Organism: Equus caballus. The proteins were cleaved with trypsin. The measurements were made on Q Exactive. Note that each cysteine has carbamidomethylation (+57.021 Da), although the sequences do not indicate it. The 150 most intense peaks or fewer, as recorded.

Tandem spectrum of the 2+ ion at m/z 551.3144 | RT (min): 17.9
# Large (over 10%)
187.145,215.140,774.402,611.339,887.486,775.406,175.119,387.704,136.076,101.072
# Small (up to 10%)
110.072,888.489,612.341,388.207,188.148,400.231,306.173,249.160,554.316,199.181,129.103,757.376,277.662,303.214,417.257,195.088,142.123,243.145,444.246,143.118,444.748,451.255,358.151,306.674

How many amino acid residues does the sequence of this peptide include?
Residues: 9.

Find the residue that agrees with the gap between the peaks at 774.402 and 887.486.
The two peaks differ by 113.084; this matches leucine or isoleucine (L/I), residue mass 113.084.

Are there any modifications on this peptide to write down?
No.

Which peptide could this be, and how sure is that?
TLIWGNNKR
Confidence in the match: 99%

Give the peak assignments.
* 187.145 = a2+
* 215.140 = b2+
* 774.402 = y6+
* 887.486 = y7+
* 775.406 = y6+ isotope
* 175.119 = y1+
* 387.704 = y6++
* 888.489 = y7+ isotope
* 388.207 = y6++ isotope
* 188.148 = a2+ isotope
* 400.231 = y3-NH3+
* 757.376 = y6-NH3+
* 303.214 = y2+
* 417.257 = y3+
* 243.145 = int. NK
* 444.246 = y7++
* 444.748 = y7++ isotope
* 358.151 = int. WGN

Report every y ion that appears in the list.
y1, y2, y3, y6 and y7.

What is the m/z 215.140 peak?
The peak at m/z 215.140 comes from b2+, that is, the first 2 residues (TL), charge 1+.

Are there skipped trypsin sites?
1 altogether: after K8.